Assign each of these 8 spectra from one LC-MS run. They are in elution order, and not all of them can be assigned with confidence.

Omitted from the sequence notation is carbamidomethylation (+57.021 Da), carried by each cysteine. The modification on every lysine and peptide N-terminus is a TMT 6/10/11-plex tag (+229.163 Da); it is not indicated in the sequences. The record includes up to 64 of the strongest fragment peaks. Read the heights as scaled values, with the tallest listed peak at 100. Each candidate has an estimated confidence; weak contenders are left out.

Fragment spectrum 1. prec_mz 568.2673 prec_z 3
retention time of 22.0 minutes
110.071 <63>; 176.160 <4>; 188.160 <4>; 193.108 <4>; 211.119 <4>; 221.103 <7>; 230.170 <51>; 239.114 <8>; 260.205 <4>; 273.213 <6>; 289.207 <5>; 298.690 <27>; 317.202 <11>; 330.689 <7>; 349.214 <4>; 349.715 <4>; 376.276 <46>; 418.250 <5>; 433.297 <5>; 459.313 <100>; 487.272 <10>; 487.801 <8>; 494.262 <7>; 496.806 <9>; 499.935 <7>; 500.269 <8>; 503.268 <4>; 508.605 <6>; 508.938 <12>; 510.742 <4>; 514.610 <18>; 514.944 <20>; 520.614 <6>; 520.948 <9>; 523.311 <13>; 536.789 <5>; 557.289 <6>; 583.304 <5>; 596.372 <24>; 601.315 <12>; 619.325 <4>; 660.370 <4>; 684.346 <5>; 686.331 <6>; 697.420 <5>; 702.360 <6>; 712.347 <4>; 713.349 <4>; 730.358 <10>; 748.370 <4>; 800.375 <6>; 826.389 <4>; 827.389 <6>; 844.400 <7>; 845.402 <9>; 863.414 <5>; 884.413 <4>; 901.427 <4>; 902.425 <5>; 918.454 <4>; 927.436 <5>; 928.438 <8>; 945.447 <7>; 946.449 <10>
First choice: STSNENT(ph)HM(ox)K
Match confidence: leaning
Not ruled out: STS(ph)NENTHM(ox)K (doubtful)
Labelled peaks for the leading candidate: {"imm(H)": 110.071, "cleaved tag": 230.170, "a1": 289.207, "y3-64^2": 298.690, "b1": 317.202, "y3^2": 330.689, "y1": 376.276, "b2": 418.250, "y2-64": 459.313, "b3-18": 487.272, "y2": 523.311, "y3-64": 596.372, "b4-18": 601.315, "b4": 619.325, "y3": 660.370, "b5-18": 730.358, "b5": 748.370, "b6-18": 844.400, "b7-98": 945.447}

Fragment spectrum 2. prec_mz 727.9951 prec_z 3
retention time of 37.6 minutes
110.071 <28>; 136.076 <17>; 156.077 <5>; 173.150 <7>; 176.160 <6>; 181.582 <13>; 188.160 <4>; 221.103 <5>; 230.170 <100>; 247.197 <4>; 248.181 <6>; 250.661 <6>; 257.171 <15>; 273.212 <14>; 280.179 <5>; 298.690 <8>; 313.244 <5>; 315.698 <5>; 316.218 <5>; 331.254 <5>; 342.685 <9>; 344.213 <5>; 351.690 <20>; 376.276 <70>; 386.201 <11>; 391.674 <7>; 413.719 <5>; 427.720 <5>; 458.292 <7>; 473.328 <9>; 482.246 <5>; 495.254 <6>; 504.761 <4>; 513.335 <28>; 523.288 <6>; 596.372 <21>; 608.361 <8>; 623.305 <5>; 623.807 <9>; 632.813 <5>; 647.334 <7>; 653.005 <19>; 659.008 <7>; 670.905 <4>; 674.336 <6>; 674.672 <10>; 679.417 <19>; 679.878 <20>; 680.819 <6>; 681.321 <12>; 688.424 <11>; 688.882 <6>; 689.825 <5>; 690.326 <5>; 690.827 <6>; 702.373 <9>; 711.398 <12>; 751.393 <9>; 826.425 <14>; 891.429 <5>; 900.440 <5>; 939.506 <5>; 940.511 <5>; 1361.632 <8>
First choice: NRSDS(ph)M(ox)YLDDM(ox)HK
Match confidence: leaning
Not ruled out: NRS(ph)DSM(ox)YLDDM(ox)HK (doubtful); NRSDSM(ox)Y(ph)LDDM(ox)HK (doubtful)
Labelled peaks for the leading candidate: {"imm(H)": 110.071, "imm(Y)": 136.076, "cleaved tag": 230.170, "b2^2": 250.661, "y2^2": 257.171, "a1": 316.218, "b4-18^2": 342.685, "b1": 344.213, "b4^2": 351.690, "y1": 376.276, "b5-98^2": 386.201, "y2": 513.335, "y3-64": 596.372, "b4": 702.373, "y4-64": 711.398, "y5-64": 826.425, "y6-64": 939.506, "y6-64 13C": 940.511}

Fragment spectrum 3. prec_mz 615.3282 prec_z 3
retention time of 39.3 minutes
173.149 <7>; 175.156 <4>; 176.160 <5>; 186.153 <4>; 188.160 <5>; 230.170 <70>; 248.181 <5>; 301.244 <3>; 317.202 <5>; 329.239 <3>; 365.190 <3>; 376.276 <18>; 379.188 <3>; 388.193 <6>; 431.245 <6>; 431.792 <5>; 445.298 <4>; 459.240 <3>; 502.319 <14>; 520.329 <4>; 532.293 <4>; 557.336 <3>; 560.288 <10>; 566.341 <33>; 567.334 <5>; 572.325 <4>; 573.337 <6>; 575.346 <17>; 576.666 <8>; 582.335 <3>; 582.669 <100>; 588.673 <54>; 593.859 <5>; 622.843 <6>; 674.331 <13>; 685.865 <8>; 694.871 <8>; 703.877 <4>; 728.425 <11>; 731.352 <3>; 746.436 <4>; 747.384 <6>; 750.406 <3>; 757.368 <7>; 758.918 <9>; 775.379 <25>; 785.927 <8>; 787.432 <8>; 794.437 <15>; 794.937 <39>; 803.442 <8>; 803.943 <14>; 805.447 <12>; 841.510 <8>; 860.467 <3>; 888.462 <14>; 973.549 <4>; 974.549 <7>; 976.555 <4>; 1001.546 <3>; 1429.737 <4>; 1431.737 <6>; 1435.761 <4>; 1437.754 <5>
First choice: SNENTIISRGS(ph)K
Match confidence: fairly confident
Not ruled out: SNENTIIS(ph)RGSK (doubtful)
Labelled peaks for the leading candidate: {"cleaved tag": 230.170, "b1": 317.202, "y1": 376.276, "b2": 431.245, "y2-98": 445.298, "y3-98": 502.319, "a3": 532.293, "b3": 560.288, "parent-98^3": 582.669, "y9-98^2": 593.859, "b9^2": 622.843, "b4": 674.331, "b11-98^2": 685.865, "a5": 747.384, "b5-18": 757.368, "b5": 775.379, "a6": 860.467, "b6": 888.462, "a7": 973.549, "b7": 1001.546}

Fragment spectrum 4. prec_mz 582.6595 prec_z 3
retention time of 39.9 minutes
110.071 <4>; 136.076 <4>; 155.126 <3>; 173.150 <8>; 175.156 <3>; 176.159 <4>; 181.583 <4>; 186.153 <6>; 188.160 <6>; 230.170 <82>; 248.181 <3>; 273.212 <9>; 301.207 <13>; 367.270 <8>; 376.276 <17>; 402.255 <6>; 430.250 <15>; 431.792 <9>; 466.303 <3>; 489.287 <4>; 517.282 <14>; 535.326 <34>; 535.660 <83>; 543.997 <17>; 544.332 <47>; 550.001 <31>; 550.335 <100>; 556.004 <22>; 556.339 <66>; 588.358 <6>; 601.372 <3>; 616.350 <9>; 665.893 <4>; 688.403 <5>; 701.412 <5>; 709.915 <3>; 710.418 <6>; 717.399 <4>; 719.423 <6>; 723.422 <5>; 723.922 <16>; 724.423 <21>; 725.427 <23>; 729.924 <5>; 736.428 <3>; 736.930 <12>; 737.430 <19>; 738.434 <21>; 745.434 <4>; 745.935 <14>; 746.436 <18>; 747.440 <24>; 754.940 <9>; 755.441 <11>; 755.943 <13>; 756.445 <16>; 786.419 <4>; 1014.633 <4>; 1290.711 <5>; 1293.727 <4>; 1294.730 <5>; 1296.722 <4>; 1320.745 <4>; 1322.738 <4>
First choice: AESVTS(ph)EKK
Match confidence: confident
Labelled peaks: {"cleaved tag": 230.170, "a1": 273.212, "b1": 301.207, "y2^2": 367.270, "y1": 376.276, "a2": 402.255, "b2": 430.250, "y3^2": 431.792, "y4-98^2": 466.303, "a3": 489.287, "b3": 517.282, "parent-98^3": 550.001, "a4": 588.358, "b4": 616.350, "b5": 717.399, "b6-98": 786.419}

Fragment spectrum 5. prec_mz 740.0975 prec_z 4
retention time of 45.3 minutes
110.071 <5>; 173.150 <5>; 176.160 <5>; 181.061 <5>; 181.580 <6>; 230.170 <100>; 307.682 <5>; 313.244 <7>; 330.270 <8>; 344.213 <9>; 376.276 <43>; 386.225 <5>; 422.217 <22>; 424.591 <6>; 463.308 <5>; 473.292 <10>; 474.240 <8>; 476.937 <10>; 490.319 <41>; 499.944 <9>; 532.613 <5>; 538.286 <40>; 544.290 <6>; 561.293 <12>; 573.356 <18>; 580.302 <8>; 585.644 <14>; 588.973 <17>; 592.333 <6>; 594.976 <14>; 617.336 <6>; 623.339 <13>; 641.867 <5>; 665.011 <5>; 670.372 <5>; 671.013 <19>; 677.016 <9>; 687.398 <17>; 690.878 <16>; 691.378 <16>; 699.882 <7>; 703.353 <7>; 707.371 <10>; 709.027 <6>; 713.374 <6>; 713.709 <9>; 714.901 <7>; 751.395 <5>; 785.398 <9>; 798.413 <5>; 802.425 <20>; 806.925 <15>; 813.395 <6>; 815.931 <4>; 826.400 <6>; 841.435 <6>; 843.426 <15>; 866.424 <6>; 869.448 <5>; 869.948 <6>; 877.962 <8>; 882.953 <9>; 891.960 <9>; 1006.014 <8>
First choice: NNRNDKVES(ph)DS(ph)TIDNM(ox)NK
Match confidence: tentative
Not ruled out: NNRNDKVES(ph)DST(ph)IDNM(ox)NK (doubtful); NNRNDKVESDS(ph)T(ph)IDNM(ox)NK (doubtful)
Labelled peaks for the leading candidate: {"cleaved tag": 230.170, "b3^2": 307.682, "b1": 344.213, "y1": 376.276, "b5^2": 422.217, "y2-17": 473.292, "b8^3": 476.937, "y2": 490.319, "y3-64": 573.356, "b6-17^2": 592.333, "b7-17^2": 641.867, "y4-64": 687.398, "b8^2": 714.901, "y4": 751.395, "y5-64": 802.425, "b10-98^2": 806.925, "b5-17": 826.400, "b5": 843.426, "y5": 866.424}

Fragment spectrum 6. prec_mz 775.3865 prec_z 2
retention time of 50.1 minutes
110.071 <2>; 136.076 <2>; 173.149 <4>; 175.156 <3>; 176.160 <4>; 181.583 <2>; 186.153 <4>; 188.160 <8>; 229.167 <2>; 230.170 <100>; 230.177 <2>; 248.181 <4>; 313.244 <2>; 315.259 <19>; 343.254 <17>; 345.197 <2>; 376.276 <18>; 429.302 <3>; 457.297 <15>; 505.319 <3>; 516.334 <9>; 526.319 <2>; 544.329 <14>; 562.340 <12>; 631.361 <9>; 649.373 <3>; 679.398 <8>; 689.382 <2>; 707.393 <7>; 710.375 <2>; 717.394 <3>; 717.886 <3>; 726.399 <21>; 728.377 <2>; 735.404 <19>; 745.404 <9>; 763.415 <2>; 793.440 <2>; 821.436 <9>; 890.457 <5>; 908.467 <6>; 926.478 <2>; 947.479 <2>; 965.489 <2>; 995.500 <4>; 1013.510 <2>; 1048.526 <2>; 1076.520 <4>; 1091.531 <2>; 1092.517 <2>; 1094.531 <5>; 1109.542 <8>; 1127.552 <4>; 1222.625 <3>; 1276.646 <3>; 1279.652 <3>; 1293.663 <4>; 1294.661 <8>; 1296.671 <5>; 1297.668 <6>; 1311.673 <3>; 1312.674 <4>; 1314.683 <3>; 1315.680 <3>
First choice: INSYNS(ph)GEK
Match confidence: confident
Labelled peaks: {"imm(Y)": 136.076, "cleaved tag": 230.170, "a1": 315.259, "b1": 343.254, "y1": 376.276, "a2": 429.302, "b2": 457.297, "y2": 505.319, "a3": 516.334, "b3-18": 526.319, "b3": 544.329, "y3": 562.340, "y4-98": 631.361, "a4": 679.398, "b4-18": 689.382, "b4": 707.393, "parent-98^2": 726.399, "y5-98": 745.404, "a5": 793.440, "b5": 821.436, "b6-98": 890.457, "y6-98": 908.467, "b7-98": 947.479, "y7-98": 995.500, "b8-98": 1076.520, "y8-98": 1109.542}

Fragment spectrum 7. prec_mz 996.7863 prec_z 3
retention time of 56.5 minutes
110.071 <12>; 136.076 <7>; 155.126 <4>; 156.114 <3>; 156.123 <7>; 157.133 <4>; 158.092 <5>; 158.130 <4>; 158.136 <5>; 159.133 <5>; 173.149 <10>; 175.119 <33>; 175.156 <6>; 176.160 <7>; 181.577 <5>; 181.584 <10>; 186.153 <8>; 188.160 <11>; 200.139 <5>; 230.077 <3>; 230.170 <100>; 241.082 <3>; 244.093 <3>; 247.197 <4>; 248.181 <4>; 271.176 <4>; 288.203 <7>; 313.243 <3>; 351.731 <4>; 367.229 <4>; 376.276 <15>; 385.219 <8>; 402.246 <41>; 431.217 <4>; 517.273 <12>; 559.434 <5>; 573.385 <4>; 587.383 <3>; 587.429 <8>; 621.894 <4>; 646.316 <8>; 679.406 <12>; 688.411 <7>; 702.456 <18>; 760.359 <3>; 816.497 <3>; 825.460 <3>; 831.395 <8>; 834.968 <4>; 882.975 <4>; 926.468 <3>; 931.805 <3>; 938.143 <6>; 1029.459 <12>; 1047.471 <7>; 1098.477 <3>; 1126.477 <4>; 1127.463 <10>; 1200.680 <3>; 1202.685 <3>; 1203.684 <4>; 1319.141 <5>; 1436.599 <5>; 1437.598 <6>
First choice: KDNKS(ph)DYENS(ph)EANEDNIR
Match confidence: leaning
Not ruled out: KDNKS(ph)DY(ph)ENSEANEDNIR (doubtful)
Labelled peaks for the leading candidate: {"imm(Y)": 136.076, "y1-17": 158.092, "y1": 175.119, "cleaved tag": 230.170, "y2-17": 271.176, "y2": 288.203, "b2^2": 351.731, "y3-17": 385.219, "y3": 402.246, "y4": 517.273, "a1": 559.434, "b4^2": 587.383, "b1": 587.429, "b5-98^2": 621.894, "y5": 646.316, "b6-98^2": 679.406, "b2": 702.456, "y6": 760.359, "b3": 816.497, "b8-98^2": 825.460, "y7": 831.395, "y9-98": 1029.459}

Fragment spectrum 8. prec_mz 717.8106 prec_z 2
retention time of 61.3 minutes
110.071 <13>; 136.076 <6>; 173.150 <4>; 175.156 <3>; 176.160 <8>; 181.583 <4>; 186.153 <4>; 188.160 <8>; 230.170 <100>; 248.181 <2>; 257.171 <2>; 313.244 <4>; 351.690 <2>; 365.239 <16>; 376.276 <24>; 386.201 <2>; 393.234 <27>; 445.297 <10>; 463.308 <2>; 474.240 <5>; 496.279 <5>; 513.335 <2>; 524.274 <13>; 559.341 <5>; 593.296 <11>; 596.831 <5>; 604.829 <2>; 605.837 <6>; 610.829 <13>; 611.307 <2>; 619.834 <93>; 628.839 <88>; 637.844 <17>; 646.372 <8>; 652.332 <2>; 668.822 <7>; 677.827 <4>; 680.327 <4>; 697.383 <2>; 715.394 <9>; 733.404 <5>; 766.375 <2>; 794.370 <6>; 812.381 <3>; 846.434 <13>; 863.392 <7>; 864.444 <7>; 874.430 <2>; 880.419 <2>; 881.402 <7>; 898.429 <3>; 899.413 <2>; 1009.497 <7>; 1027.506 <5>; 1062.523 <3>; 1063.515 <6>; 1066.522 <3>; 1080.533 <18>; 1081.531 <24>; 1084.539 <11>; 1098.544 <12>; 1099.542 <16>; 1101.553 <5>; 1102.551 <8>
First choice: YMS(ph)SNS(ph)K
Match confidence: leaning
Not ruled out: YMSS(ph)NS(ph)K (doubtful)
Labelled peaks for the leading candidate: {"imm(Y)": 136.076, "cleaved tag": 230.170, "a1": 365.239, "y1": 376.276, "b1": 393.234, "y2-98": 445.297, "a2": 496.279, "b2": 524.274, "y3-98": 559.341, "b3-98": 593.296, "y4-98": 646.372, "parent-98^2": 668.822, "b4-98": 680.327, "b5-98": 794.370}

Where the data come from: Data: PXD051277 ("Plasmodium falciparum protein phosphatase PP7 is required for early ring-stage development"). The sample is from Plasmodium falciparum 3D7. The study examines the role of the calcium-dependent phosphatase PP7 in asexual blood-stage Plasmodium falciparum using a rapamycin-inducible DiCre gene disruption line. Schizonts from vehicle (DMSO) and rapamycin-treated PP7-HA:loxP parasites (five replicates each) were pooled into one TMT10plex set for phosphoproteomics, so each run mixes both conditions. Sample conditions: strain: 3D7 DiCre PP7-HA:loxP; material: schizonts (saponin-lysed parasite pellet); medium: RPMI 1640 with Albumax II in human erythrocytes; extract: SMOAC phosphopeptide enrichment, basic reversed-phase fractionation; tmt channels: vehicle (DMSO) vs rapamycin-induced PP7 disruption, 5 each; fraction: fraction 4. The digest was prepared with trypsin. Instrument: Orbitrap Eclipse, HCD.